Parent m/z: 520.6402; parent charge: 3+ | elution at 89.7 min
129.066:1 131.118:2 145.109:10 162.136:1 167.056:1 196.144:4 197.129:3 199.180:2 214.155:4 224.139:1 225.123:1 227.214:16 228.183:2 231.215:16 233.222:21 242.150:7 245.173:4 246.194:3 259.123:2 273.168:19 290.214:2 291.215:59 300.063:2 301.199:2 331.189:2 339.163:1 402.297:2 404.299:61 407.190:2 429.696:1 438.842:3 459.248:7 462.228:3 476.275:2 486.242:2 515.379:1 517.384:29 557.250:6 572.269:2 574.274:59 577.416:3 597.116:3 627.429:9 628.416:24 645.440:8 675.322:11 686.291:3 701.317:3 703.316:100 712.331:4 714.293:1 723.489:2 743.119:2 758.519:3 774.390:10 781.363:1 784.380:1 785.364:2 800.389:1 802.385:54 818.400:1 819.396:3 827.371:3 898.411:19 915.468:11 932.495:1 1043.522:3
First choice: [+144.1021]-QWDEVLQIIK[+144.1021] [99%]
PTMs: an iTRAQ 4-plex tag on the N-terminus and an iTRAQ 4-plex tag on K10; Calculated mass: 1558.8963 Da; Precursor error: +1.6 ppm; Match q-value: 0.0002
Fragment ions: y1 = 291.22 | y2 = 404.30 | y3 = 517.38 | y4 = 645.44 | y5 = 758.52 | b1 = 273.17 | b2 = 459.25 | b3 = 574.27 | b4 = 703.32 | b5 = 802.39 | b6 = 915.47 | b7 = 1043.52 | y4-18 = 627.43 | y4-17 = 628.42 | b3-17 = 557.25 | b4-17 = 686.29 | b5-18 = 784.38 | b5-17 = 785.36 | a1 = 245.17 | a4 = 675.32 | a5 = 774.39 | internal LQ-28 = 214.16 | internal LQ = 242.15 | intact tag = 145.11

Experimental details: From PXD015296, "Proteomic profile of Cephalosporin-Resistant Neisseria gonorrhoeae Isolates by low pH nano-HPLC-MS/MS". This one is from Neisseria gonorrhoeae. Protease: trypsin. The experiment used Q Exactive as its mass spectrometer.